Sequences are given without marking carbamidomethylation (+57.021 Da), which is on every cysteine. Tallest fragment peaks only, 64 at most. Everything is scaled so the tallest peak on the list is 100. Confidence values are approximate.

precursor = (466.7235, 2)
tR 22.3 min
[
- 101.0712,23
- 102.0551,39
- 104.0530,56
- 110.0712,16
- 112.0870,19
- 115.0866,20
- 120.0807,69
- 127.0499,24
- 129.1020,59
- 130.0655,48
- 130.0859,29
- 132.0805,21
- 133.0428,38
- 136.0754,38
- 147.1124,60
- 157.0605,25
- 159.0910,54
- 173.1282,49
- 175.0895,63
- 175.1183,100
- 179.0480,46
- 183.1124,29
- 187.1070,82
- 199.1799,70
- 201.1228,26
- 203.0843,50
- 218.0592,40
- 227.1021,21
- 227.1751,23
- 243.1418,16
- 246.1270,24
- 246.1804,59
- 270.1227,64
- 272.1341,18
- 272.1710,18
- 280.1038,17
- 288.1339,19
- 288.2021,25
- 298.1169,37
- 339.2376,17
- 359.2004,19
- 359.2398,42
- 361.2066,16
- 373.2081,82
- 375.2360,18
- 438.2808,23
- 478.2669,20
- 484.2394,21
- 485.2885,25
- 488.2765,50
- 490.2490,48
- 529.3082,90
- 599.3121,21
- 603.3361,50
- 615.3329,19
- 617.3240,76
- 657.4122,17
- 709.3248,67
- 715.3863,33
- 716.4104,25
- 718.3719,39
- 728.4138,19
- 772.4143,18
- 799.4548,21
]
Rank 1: CGWGISPR - 99%
Elemental formula: C40H61N13O11S
Error: -1.0 ppm
Bonds covered: 6 of 7
Order not shown by the fragments: G4-I5
Ion assignments:
[
- 101.0712,23 = none
- 102.0551,39 = none
- 104.0530,56 = none
- 110.0712,16 = none
- 112.0870,19 = immonium R-NH3
- 115.0866,20 = none
- 120.0807,69 = none
- 127.0499,24 = none
- 129.1020,59 = none
- 130.0655,48 = none
- 130.0859,29 = none
- 132.0805,21 = none
- 133.0428,38 = a1
- 136.0754,38 = none
- 147.1124,60 = none
- 157.0605,25 = none
- 159.0910,54 = immonium W
- 173.1282,49 = none
- 175.0895,63 = none
- 175.1183,100 = y1
- 179.0480,46 = none
- 183.1124,29 = none
- 187.1070,82 = none
- 199.1799,70 = none
- 201.1228,26 = none
- 203.0843,50 = none
- 218.0592,40 = b2
- 227.1021,21 = none
- 227.1751,23 = none
- 243.1418,16 = none
- 246.1270,24 = none
- 246.1804,59 = none
- 270.1227,64 = none
- 272.1341,18 = none
- 272.1710,18 = y2
- 280.1038,17 = none
- 288.1339,19 = none
- 288.2021,25 = none
- 298.1169,37 = none
- 339.2376,17 = none
- 359.2004,19 = y3
- 359.2398,42 = none
- 361.2066,16 = none
- 373.2081,82 = none
- 375.2360,18 = none
- 438.2808,23 = none
- 478.2669,20 = none
- 484.2394,21 = none
- 485.2885,25 = none
- 488.2765,50 = none
- 490.2490,48 = none
- 529.3082,90 = y5
- 599.3121,21 = none
- 603.3361,50 = none
- 615.3329,19 = none
- 617.3240,76 = none
- 657.4122,17 = none
- 709.3248,67 = none
- 715.3863,33 = y6
- 716.4104,25 = none
- 718.3719,39 = none
- 728.4138,19 = none
- 772.4143,18 = y7
- 799.4548,21 = none
]
Probably mixed in: MALIEPEK [z=2] - y1 147.11, b2 203.08, y3 373.21, y5 615.33, y6 728.41, y7 799.45

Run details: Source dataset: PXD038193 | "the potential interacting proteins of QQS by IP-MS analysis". The sample is from Arabidopsis thaliana. The study looks for proteins that interact with QQS in Arabidopsis anthers at flower stages 12-15. Anthers from plants overexpressing tagged QQS (35S:QQS-Flag or 35S:QQS-GFP) and from wild type were immunoprecipitated with anti-FLAG or anti-GFP and analysed by MS. Wild type serves as the background control for each tag. Sample details: material: anthers; time: flower stage 12-15; genotype: QQS overexpression (35S:QQS-GFP); extract: anti-GFP immunoprecipitation. The protease used was trypsin. Fragmentation by HCD; spectra measured on LTQ.